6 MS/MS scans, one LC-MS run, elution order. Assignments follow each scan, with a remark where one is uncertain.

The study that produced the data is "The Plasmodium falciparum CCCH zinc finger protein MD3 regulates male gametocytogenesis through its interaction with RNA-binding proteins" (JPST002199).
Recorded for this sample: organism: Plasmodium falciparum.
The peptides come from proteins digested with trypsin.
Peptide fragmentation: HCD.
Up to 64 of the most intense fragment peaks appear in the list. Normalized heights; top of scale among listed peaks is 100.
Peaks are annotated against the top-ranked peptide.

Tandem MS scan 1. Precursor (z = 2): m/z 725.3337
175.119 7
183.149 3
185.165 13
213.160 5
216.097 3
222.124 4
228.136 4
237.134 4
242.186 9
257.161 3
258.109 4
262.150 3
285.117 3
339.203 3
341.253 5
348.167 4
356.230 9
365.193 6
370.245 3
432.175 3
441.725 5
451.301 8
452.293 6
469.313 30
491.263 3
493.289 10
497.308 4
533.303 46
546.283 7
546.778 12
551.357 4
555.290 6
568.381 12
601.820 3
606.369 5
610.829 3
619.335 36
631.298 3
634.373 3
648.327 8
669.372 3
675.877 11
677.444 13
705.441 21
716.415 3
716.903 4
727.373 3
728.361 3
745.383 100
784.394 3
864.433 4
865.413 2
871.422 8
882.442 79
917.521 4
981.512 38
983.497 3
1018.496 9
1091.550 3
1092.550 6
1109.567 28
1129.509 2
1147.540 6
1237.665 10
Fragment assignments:
- 242.186: y_2-H2O
- 285.117: b_3-H2O
- 432.175: b_4
- 493.289: y_4-H2O
- 669.372: y_6
- 784.394: y_7
- 871.422: y_8
- 1018.496: y_9
- 1129.509: y_10-H2O
- 1147.540: y_10
ID: SSQEFSDASNHIK (0.90)
Theoretical neutral mass: 1448.6532 Da | Intensity explained: 8% | Order not fixed by the main ion series: S1-Q3, A8-K13
Looks chimeric with: VLKQVHPDTGISR, 2+, precursor 725.41. Ions: y_1 175.119, b_2 213.160, y_2 262.150, b_3 341.253, b_4 469.313, y_5 533.303, b_5 568.381, b_6 705.441, y_7 745.383, y_8 882.442, b_8 917.521, y_9 981.512, y_10 1109.567, y_11 1237.665

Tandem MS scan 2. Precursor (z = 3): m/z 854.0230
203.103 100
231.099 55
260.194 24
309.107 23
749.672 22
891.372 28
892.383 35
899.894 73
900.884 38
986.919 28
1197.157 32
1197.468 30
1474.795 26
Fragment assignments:
- 203.103: a_2
- 231.099: b_2
- 260.194: y_2
- 891.372: y_15-NH3^2
- 899.894: y_15^2
- 986.919: y_17^2
ID: TEENNSSPDNNNHNENNNDFIK (0.60)

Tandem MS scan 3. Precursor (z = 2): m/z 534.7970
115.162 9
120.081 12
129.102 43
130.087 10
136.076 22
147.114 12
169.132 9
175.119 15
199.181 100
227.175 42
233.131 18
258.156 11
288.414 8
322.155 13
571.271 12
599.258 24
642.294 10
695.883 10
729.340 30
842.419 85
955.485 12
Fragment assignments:
- 129.102: y_1-H2O
- 130.087: y_1-NH3
- 147.114: y_1
- 199.181: a_2
- 227.175: b_2
- 642.294: y_5
- 729.340: y_6
- 842.419: y_7
- 955.485: y_8
ID: IILSTC(cam)HPK (0.99)
Theoretical neutral mass: 1067.5798 Da | Intensity explained: 68% | Order not fixed by the main ion series: T5-P8

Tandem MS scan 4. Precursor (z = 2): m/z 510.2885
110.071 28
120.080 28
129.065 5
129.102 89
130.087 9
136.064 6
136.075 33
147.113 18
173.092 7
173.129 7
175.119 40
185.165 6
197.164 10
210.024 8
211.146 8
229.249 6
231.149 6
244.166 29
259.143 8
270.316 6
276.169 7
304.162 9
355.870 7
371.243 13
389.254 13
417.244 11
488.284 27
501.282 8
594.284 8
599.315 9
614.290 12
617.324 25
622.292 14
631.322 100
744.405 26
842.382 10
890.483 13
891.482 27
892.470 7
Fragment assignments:
- 120.080: Imm-F
- 175.119: y_1
- 211.146: int IP
- 259.143: b_2-NH3
- 276.169: b_2
- 371.243: b_3-H2O
- 389.254: b_3
- 501.282: p-H2O^2
- 614.290: y_5-NH3
- 631.322: y_5
- 744.405: y_6
- 891.482: y_7
ID: KFIPLMDR (0.98)
Theoretical neutral mass: 1018.5634 Da | Intensity explained: 41% | Order not fixed by the main ion series: P4-D7

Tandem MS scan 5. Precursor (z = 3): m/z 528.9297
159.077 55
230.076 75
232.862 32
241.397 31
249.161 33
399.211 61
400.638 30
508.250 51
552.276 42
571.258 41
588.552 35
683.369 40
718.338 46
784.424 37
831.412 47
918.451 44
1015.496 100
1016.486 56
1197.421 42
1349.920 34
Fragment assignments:
- 230.076: int ND
- 399.211: y_3
- 508.250: y_9^2
- 552.276: b_5-H2O
- 571.258: y_5
- 831.412: y_7
- 918.451: y_8
- 1015.496: y_9
ID: INDNLPSLFGDHSR (0.90)
Theoretical neutral mass: 1583.7692 Da | Intensity explained: 49% | Order not fixed by the main ion series: I1-L5, L8-F9, G10-D11, H12-R14

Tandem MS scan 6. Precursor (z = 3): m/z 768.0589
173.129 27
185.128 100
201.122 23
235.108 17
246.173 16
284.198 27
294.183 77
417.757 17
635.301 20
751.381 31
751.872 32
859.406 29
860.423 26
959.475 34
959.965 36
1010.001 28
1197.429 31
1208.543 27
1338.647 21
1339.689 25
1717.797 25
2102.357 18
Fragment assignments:
- 173.129: int VT-CO
- 185.128: b_2
- 201.122: int VT
- 284.198: b_3
- 294.183: y_2
- 635.301: y_5
- 751.381: y_12^2
- 859.406: y_14^2
- 959.475: y_16^2
- 1010.001: y_17^2
- 1338.647: y_11
- 1717.797: y_14
ID: IAVTSLTDYGDVIRYPEDFK (0.90)
Theoretical neutral mass: 2301.1529 Da | Intensity explained: 64% | Order not fixed by the main ion series: I1-A2, S5-L6, T7-D8, G10-Y15, P16-D18, F19-K20